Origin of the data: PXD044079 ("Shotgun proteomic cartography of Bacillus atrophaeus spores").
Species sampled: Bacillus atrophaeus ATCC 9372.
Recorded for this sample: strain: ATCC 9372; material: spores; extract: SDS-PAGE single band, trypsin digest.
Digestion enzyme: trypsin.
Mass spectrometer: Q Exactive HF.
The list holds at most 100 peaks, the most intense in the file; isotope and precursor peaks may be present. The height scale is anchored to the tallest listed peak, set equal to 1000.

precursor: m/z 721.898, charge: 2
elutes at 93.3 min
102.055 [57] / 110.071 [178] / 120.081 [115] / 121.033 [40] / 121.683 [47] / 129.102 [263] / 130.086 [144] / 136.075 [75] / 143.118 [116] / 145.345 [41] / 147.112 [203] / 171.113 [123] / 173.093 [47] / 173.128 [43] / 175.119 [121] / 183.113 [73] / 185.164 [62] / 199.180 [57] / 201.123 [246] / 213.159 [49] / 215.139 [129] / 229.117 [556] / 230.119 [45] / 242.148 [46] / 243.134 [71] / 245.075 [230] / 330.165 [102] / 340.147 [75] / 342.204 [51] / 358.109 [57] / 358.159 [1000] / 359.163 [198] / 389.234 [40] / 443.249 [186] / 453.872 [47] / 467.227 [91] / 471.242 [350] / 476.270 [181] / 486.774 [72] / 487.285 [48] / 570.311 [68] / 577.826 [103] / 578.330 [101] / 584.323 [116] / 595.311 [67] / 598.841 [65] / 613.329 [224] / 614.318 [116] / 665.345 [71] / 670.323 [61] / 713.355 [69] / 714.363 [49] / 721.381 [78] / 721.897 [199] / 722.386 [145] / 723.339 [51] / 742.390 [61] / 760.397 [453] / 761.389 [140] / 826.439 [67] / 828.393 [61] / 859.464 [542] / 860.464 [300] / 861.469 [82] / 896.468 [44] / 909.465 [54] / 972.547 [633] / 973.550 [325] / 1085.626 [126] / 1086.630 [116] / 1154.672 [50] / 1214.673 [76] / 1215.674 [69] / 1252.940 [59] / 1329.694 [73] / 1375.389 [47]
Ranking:
#1 IDEIIVFHSLEK, 99%
PTMs: none; Matched intensity: 77%; Backbone bonds with an ion: 10 of 11; From protein: ClpC (BATR1942_19040, A0ABN3ZFB9); Protein positions: 705-716; Protein's organism: Bacillus atrophaeus; Order not fixed by the main ion series: L10-E11
Fragment ions: 102.06: imm E; 110.07: imm H; 120.08: imm F; 129.10: y1-H2O; 130.09: y1-NH3; 147.11: y1; 185.16: int. IV-CO; 201.12: a2; 213.16: int. IV; 215.14: int. EI-CO; 229.12: b2; 230.12: b2 M+1; 243.13: int. EI; 245.08: int. DE; 330.17: a3; 340.15: b3-H2O; 358.16: b3; 359.16: b3 M+1; 389.23: y3; 443.25: a4; 471.24: b4; 476.27: y4; 486.77: y8^2; 584.32: b5; 595.31: y5-H2O; 598.84: y10-H2O^2; 613.33: y5; 665.35: y11^2; 721.90: parent^2; 742.39: y6-H2O; 760.40: y6; 859.46: y7; 860.46: y7 M+1; 861.47: y7 M+2; 972.55: y8; 973.55: y8 M+1; 1085.63: y9; 1086.63: y9 M+1; 1214.67: y10; 1215.67: y10 M+1; 1329.69: y11